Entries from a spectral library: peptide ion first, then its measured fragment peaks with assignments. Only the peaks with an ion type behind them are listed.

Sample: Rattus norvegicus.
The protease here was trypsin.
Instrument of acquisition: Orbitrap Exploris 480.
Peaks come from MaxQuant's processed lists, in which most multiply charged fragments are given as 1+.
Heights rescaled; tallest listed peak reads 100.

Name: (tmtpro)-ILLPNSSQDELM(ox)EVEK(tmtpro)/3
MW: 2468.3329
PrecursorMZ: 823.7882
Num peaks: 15
212.103 8 internal PN
244.091 5 internal QD
245.076 4 internal DE
305.213 5 whole tag
418.299 12 b1
451.319 28 y1
531.382 18 b2
580.361 38 y2
629.252 8 internal PNSSQD
644.465 100 b3
679.431 17 y3
808.474 11 y4
891.507 4 y5-64
942.596 5 b6
1004.597 4 y6-64
Conf.: firm